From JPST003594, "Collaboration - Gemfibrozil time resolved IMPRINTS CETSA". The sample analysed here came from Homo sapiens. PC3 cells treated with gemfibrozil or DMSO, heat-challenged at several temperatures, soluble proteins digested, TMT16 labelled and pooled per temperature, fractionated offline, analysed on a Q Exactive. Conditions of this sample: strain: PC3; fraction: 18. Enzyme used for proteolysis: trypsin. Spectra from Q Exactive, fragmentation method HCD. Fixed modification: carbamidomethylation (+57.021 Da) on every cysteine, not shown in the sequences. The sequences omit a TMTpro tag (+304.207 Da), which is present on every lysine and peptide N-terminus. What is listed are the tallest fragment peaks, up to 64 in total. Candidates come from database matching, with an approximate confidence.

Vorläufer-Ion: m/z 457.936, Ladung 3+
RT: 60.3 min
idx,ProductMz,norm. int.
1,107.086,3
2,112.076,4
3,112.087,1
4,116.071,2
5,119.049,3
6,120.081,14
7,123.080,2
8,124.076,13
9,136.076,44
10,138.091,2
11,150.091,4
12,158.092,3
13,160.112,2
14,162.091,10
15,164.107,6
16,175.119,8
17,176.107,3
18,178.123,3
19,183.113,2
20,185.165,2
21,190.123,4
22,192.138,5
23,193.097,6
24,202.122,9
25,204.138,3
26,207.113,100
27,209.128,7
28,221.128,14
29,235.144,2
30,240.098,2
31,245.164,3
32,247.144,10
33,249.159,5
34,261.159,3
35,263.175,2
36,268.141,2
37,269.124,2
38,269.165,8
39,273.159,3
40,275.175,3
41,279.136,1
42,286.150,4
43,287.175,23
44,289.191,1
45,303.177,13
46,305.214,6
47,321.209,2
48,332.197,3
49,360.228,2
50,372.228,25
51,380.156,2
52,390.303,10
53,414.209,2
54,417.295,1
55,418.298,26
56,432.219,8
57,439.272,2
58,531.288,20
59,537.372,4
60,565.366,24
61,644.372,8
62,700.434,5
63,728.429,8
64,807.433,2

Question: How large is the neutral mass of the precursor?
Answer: Applying (m/z − 1.00728) × 3 yields 1370.786 Da.

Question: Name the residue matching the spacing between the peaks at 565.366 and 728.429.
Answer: The separation is 163.063, consistent with tyrosine (Y) at residue mass 163.063.

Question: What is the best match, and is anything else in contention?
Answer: IFYIVEQR
Posterior probability: 0.99
Alternatives: none close

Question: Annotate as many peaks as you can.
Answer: 136.076 [Y immonium], 418.298 [b1], 565.366 [b2], 531.288 [y4], 120.081 [F immonium], 303.177 [y2], 390.303 [a1], 728.429 [b3], 175.119 [y1], 644.372 [y5], 432.219 [y3], 305.214 [whole tag], 700.434 [a3], 286.150 [y2-NH3], 537.372 [a2], 158.092 [y1-NH3], 807.433 [y6], 414.209 [y3-H2O], 112.087 [R-NH3 immonium]

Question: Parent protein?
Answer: Histidine--tRNA ligase, mitochondrial (HARS2, P49590), residues 390 to 397.

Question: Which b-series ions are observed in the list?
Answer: b1, b2 and b3.

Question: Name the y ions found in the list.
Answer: y1, y2, y3, y4, y5 and y6.

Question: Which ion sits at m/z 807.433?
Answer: Assignment for m/z 807.433: y6, i.e. the last 6 residues (YIVEQR), charge 1+.